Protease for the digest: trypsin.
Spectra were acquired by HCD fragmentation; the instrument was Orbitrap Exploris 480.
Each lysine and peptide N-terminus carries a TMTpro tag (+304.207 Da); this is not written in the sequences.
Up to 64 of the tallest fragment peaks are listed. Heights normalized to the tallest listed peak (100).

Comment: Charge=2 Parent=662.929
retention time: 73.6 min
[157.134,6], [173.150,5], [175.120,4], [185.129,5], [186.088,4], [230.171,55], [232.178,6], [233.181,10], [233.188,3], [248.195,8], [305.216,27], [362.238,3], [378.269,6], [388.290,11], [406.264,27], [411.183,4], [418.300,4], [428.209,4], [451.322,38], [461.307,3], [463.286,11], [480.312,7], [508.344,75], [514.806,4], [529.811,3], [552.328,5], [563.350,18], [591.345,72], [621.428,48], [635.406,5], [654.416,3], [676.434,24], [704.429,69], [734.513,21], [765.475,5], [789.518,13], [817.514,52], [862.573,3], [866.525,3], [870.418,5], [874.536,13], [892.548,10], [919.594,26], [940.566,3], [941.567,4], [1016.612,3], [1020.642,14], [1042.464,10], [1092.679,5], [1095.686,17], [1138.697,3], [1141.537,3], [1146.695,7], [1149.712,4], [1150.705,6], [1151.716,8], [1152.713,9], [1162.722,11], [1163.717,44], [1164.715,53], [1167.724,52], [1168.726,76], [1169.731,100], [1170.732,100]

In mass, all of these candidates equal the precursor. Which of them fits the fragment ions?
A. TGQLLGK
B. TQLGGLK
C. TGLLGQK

The answer is A. Series b and y, matched ions: 12 for A, 6 for B and 6 for C.

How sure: very strong, 99%
Labelled peaks:
451.322  y1
508.344  y2
621.428  y3
734.513  y4
862.573  y5
919.594  y6
406.264  b1
463.286  b2
591.345  b3
704.429  b4
817.514  b5
874.536  b6
378.269  a1
563.350  a3
676.434  a4
789.518  a5
654.416  prec-NH3++
305.216  tag ion